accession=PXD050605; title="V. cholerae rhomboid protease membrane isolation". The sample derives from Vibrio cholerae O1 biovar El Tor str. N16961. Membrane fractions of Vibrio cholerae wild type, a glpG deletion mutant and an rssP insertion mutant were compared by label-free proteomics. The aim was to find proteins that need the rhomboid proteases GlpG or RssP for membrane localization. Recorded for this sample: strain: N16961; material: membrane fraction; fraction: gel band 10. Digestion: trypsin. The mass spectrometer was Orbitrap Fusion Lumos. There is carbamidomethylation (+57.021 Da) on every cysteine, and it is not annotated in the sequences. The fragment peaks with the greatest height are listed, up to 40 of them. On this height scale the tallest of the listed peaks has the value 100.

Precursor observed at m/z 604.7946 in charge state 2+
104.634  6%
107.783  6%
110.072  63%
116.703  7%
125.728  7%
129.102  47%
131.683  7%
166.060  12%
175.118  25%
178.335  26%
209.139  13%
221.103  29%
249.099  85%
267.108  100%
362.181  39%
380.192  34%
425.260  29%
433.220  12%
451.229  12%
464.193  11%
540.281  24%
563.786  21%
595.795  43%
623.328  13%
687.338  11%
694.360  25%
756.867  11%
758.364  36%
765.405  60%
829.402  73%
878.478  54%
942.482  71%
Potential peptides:
  EHLAAM[+15.9949]DHLR (prob. 99%)
Mods: oxidation on M6
Monoisotopic mass: 1207.5768 Da
Precursor error: -1.8 ppm
Cleavages seen: 5 of 9
Protein: Protein translocase subunit SecA (secA, Q9KPH4)
Location: 777-786
Taxon: Vibrio cholerae
Measured neutral mass: 1207.575 Da
What each peak is:
104.634  6% <?>
107.783  6% <?>
110.072  63% <imm H>
116.703  7% <?>
125.728  7% <?>
129.102  47% <?>
131.683  7% <?>
166.060  12% <?>
175.118  25% <y1>
178.335  26% <?>
209.139  13% <?>
221.103  29% <?>
249.099  85% <b2-H2O>
267.108  100% <b2>
362.181  39% <b3-H2O>
380.192  34% <b3>
425.260  29% <y3>
433.220  12% <b4-H2O>
451.229  12% <b4>
464.193  11% <?>
540.281  24% <?>
563.786  21% <?>
595.795  43% <p-H2O^2>
623.328  13% <y5-CH4SO>
687.338  11% <?>
694.360  25% <y6-CH4SO>
756.867  11% <?>
758.364  36% <y6>
765.405  60% <?>
829.402  73% <y7>
878.478  54% <y8-CH4SO>
942.482  71% <y8>